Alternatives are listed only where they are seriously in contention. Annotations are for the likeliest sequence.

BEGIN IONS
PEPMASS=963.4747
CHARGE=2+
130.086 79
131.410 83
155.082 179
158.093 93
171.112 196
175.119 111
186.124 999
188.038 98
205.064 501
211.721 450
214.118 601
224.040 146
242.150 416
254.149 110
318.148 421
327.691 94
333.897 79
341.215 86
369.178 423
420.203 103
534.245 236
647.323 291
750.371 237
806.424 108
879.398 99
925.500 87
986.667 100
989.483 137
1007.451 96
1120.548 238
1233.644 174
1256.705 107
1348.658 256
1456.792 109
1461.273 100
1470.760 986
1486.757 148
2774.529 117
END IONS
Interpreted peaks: 750.37 -> y7, 879.40 -> y8 +E, 1007.45 -> y9 +Q, 1120.55 -> y10 +I, 1233.64 -> y11 +L, 1348.66 -> y12 +D, 205.06 -> b2 +GM[Oxidation], 318.15 -> b3 +L, 806.42 -> b7, 130.09 -> y1-NH3, 254.15 -> b3-CH4SO
Suggested sequence: GM[Oxidation]LFLDLIQEGNMGLMK
How sure: probable, 90%
Mods: oxidation on M2
Elemental formula: C84H140N20O25S3
Precursor error: -5.8 ppm
Matched intensity: 26%
Source protein: RNA polymerase sigma factor SigA (sigA, P06224)
Residues: 157-173
Species: Bacillus subtilis
Neutral mass: 1924.935 Da

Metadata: Biological source: Bacillus subtilis subsp. subtilis str. 168. Recorded for this sample: strain: 168. The digesting enzyme was trypsin. Instrument: Q Exactive.